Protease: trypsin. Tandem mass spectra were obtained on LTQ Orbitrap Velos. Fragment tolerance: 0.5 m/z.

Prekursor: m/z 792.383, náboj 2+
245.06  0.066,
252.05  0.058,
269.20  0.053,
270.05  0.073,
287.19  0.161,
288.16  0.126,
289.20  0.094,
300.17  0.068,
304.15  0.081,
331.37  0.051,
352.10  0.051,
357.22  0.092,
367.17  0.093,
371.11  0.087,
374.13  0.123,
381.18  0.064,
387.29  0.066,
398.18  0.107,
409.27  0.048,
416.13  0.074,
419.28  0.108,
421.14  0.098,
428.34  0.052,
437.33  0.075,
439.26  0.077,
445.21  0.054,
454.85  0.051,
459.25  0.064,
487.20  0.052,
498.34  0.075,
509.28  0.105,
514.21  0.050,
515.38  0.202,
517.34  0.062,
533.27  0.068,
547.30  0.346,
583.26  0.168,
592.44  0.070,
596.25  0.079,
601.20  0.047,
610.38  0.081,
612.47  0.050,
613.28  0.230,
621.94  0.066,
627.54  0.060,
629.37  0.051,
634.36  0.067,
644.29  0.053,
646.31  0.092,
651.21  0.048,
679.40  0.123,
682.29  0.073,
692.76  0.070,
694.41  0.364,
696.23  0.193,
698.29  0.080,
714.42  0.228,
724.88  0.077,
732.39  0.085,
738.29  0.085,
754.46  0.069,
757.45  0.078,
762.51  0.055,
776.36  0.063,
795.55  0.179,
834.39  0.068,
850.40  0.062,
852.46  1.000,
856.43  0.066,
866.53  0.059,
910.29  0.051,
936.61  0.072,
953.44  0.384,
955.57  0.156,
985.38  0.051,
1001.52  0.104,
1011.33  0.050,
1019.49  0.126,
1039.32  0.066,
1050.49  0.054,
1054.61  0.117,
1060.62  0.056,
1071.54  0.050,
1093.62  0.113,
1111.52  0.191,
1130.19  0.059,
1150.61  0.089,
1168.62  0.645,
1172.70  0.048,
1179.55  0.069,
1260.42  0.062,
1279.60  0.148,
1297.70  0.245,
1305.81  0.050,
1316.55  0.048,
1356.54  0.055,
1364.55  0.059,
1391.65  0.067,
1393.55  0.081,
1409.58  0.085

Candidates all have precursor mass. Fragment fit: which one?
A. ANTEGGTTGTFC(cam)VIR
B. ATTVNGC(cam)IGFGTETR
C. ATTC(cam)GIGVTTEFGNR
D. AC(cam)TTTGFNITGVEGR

Candidate A: ANTEGGTTGTFC(cam)VIR.

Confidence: 99%
Marked peaks:
b3-18: 269.20
b3-17: 270.05
b3: 287.19
y3: 387.29
b4-18: 398.18
b4: 416.13
a5: 445.21
y4: 547.30
b7-18: 613.28
y5: 694.41
b8-18: 714.42
b8: 732.39
y6: 795.55
y7-18: 834.39
y7: 852.46
y8: 953.44
b11-18: 1019.49
y9: 1054.61
y10-18: 1093.62
y10: 1111.52
y11-18: 1150.61
y11: 1168.62
b12-18: 1179.55
b13-17 or y12-18: 1279.60
y12: 1297.70
b14-18: 1391.65
b14: 1409.58